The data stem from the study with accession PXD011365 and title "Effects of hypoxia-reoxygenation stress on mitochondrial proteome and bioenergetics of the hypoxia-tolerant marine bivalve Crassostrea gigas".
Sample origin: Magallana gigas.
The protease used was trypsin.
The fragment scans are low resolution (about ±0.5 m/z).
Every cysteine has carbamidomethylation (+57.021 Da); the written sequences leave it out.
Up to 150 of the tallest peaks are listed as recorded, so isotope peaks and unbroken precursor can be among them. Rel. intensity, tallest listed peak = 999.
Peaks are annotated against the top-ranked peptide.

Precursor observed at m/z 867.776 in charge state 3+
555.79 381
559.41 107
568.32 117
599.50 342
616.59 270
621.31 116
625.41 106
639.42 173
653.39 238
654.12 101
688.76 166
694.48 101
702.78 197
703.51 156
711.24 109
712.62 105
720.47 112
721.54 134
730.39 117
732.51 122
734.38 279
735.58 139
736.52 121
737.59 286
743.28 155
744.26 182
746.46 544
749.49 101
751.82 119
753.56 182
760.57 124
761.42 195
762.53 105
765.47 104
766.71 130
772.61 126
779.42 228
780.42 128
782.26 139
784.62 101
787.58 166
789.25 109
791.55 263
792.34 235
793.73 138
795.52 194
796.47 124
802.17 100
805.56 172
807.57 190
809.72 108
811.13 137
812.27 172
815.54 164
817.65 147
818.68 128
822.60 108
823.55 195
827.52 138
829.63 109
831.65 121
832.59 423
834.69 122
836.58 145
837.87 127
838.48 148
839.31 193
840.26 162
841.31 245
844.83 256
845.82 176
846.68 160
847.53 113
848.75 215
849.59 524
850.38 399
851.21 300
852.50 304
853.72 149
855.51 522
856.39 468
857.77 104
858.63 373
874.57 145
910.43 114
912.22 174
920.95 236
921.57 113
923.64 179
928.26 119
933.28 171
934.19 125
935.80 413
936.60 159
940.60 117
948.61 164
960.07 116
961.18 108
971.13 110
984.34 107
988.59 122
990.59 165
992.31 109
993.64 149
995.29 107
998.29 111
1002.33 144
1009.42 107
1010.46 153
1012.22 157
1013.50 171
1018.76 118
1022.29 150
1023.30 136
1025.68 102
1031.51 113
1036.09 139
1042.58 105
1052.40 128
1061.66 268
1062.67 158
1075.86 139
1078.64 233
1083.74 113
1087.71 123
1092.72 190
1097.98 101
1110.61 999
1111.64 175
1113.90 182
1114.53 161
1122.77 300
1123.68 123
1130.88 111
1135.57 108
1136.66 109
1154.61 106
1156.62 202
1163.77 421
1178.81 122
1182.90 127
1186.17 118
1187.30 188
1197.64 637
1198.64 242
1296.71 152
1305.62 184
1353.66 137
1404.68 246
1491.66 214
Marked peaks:
mz,ion
559.41,y5
779.42,y7
1013.50,y9
1110.61,y10
555.79,y10(2+)
1197.64,y11
599.50,y11(2+)
1296.71,y12
1353.66,y13
807.57,y15(2+)
874.57,b9
988.59,b10
1135.57,b11
1305.62,b13
1404.68,b14
1491.66,b15
746.46,b15(2+)
993.64,b19(2+)
1163.77,b23(2+)
780.42,y7 M+1
1111.64,y10 M+1
1198.64,y11 M+1
Peptide: VGSSESTLLNM(+15.99)LGVSPFSYGLAVEK
Confidence: 90%
Chemical formula: C115H185N27O39S
Monoisotopic mass: 2600.3044 Da
Bonds covered: 12 of 24
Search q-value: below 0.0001
Neutral mass: 2600.306 Da